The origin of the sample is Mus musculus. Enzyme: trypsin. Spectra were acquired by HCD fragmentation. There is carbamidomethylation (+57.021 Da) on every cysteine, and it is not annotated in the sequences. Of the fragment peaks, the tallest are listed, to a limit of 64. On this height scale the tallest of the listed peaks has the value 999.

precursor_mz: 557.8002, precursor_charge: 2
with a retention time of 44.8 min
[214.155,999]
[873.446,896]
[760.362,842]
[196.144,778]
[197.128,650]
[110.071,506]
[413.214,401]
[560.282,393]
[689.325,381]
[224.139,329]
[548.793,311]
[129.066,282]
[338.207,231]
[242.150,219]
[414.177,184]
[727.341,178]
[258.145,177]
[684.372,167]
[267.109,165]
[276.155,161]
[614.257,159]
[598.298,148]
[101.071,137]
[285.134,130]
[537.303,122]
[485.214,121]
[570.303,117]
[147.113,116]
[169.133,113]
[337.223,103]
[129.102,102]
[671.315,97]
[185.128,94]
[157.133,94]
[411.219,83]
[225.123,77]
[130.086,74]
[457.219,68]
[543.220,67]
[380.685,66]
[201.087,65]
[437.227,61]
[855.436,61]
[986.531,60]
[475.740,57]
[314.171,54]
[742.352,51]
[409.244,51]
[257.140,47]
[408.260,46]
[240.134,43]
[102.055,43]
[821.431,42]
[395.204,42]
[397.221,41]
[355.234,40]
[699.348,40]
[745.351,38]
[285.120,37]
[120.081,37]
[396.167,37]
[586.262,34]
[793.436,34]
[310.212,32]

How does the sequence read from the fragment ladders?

The precursor sits at m/z 557.8002 with charge 2+, so the neutral mass is 1113.586 Da.

From the C-terminus, the y series, with water plus one proton (19.018) as its origin:
y1 147.113: +128.095 = K
y2 276.155: +129.042 = E
y3 413.214: +137.059 = H
y4 560.282: +147.068 = F
y5 689.325: +129.043 = E
y6 760.362: +71.037 = A
y7 873.446: +113.084 = L/I
y8 986.531: +113.085 = L/I
Spacing between the final y ion and MH+: 128.06 = Q

b ions, from the N-terminus, starting at a proton (1.007):
b2 242.150: +241.143 = a gap that may be L/I + Q (this step gives no order)
b3 355.234: +113.084 = L/I

This spectrum was matched to QILAEFHEK, which has a computed mass of 1113.582 Da. The steps do not tell L from I, so the letters chosen there are not shown by the ladders.

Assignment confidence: 0.99
Peak annotations:
- 147.113: y1+
- 276.155: y2+
- 413.214: y3+
- 560.282: y4+
- 689.325: y5+
- 760.362: y6+
- 380.685: y6++
- 873.446: y7+
- 437.227: y7++
- 986.531: y8+
- 242.150: b2+
- 355.234: b3+
- 129.102: y1-H2O+
- 130.086: y1-NH3+
- 258.145: y2-H2O+
- 395.204: y3-H2O+
- 671.315: y5-H2O+
- 742.352: y6-H2O+
- 855.436: y7-H2O+
- 224.139: b2-H2O+
- 225.123: b2-NH3+
- 337.223: b3-H2O+
- 338.207: b3-NH3+
- 408.260: b4-H2O+
- 409.244: b4-NH3+
- 537.303: b5-H2O+
- 684.372: b6-H2O+
- 821.431: b7-H2O+
- 411.219: b7-H2O++
- 475.740: b8-H2O++
- 101.071: a1+
- 214.155: a2+
- 548.793: precursor-H2O++
- 157.133: internal-LA-CO
- 185.128: internal-LA
- 201.087: internal-AE
- 257.140: internal-FH-CO
- 267.109: internal-HE
- 285.134: internal-FH
- 314.171: internal-LAE
- 396.167: internal-EFH-H2O
- 414.177: internal-EFH
- 485.214: internal-AEFH
- 543.220: internal-EFHE
- 102.055: imm E
- 110.071: imm H
- 120.081: imm F